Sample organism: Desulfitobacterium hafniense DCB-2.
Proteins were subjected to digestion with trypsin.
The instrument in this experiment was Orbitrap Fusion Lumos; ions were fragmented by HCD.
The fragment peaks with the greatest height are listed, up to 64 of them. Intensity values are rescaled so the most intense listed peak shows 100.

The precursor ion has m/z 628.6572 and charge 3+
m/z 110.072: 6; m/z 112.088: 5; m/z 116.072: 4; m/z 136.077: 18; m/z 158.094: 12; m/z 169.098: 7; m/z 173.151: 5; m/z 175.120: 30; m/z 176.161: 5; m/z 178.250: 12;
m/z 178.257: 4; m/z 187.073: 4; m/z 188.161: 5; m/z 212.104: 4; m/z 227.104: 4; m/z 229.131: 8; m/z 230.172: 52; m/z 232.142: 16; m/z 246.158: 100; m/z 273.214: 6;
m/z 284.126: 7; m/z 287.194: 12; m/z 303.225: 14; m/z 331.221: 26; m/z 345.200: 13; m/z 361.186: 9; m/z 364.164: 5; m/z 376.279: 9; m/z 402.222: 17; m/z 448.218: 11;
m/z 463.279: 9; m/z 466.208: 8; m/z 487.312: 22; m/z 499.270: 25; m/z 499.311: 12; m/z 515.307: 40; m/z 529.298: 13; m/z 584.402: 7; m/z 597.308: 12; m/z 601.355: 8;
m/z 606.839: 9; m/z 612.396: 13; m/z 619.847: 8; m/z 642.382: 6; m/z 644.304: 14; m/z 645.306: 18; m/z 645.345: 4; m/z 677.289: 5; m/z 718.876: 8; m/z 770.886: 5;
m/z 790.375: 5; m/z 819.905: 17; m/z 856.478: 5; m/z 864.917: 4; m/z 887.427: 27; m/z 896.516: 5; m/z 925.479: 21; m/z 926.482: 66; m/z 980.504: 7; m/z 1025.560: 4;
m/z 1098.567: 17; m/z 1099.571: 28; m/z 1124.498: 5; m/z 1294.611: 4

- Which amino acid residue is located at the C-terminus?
  Arginine (R).

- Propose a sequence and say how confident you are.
  - [TMT6plex]-DGIPNRDPLNDSDAR: firm, 99%

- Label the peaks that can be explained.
  imm. R-17 = 112.088, y(1)-17 = 158.094, y(1) = 175.120, y(2)-17 = 229.131, intact tag = 230.172, y(2) = 246.158, b(1) = 345.200, y(3) = 361.186, b(2) = 402.222, y(4) = 448.218, a(3) = 487.312, b(7)^2 = 499.270, b(3) = 515.307, y(6) = 677.289, b(11)^2 = 718.876, y(7) = 790.375, b(13)^2 = 819.905, y(8) = 887.427, b(7)-17 = 980.504

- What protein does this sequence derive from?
  CRISPR-associated protein, CT1132 family (Dhaf_3938, B8FSG4), residues 14 to 28.

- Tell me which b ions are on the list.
  b1, b2, b3, b7, b11 and b13.